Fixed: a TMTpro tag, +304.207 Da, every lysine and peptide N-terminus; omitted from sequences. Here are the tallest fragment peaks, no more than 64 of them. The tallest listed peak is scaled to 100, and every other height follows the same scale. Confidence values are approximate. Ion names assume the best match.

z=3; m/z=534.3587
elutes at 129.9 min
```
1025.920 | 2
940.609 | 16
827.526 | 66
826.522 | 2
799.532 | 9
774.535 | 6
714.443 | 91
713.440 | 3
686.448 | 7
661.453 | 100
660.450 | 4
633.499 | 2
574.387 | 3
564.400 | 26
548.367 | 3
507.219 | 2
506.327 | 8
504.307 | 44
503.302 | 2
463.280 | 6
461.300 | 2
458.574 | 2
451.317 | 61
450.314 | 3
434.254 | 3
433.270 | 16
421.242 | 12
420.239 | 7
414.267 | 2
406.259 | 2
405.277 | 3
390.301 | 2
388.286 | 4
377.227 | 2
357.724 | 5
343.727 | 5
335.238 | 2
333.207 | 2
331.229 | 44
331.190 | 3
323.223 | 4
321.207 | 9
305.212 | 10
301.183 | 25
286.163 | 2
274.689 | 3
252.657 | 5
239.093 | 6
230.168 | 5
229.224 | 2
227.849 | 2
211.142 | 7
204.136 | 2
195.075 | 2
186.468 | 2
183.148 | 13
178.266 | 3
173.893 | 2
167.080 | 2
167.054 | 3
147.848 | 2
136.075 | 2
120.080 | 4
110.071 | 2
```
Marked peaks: y1 +K (451.32), y2 +L (564.40), y3 +P (661.45), y3(2+) (331.23), y4 +I (774.54), b1 +Q (433.27), b2 +A (504.31), b4 +PL (714.44), b5 +I (827.53), b6 +I (940.61), a1 (405.28), a4 (686.45), a5 (799.53), internal PL-CO (183.15), internal PL (211.14), tag ion (305.21)
Proposed peptides:
1. QAPLIIPLK (99%)
Modified residues: only the fixed ones; Bond coverage: 7 of 8; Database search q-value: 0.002; Residues whose order the peaks leave open: P3-L4

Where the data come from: Sample conditions: fraction: 5. Digestion was done with trypsin. MS2 fragmentation method: HCD.